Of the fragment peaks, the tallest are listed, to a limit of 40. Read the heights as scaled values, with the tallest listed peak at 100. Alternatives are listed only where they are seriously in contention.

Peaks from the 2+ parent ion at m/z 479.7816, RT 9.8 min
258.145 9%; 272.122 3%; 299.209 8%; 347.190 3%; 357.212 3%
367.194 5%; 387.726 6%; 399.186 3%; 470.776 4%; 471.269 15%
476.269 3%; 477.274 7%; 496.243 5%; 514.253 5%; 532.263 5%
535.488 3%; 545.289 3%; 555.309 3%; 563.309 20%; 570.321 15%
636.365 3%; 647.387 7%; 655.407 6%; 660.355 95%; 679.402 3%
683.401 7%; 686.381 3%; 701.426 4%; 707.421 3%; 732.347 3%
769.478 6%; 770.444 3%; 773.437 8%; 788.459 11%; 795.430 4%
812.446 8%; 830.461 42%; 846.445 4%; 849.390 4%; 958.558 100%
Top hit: KGLPSSIEK - secure, 99%
Theoretical neutral mass: 957.5495 Da; Explained intensity: 77%; Bonds covered: 8 of 8; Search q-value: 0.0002; Precursor neutral mass: 957.549 Da; Termini: one end was not made by the enzyme; Order taken from the database: none
Annotated peaks: {"y2-H2O+": 258.145, "int(PSS)": 272.122, "b3+": 299.209, "prec-H2O++": 470.776, "prec-NH3++": 471.269, "y4+": 476.269, "y5-H2O+": 545.289, "y5+": 563.309, "b6+": 570.321, "a7+": 655.407, "y6+": 660.355, "b7+": 683.401, "y7+": 773.437, "b8-NH3+": 795.430, "b8+": 812.446, "y8+": 830.461, "prec+": 958.558}

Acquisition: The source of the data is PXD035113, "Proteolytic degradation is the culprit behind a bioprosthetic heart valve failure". The sample was prepared from Homo sapiens. Digest: trypsin. Instrument: maXis.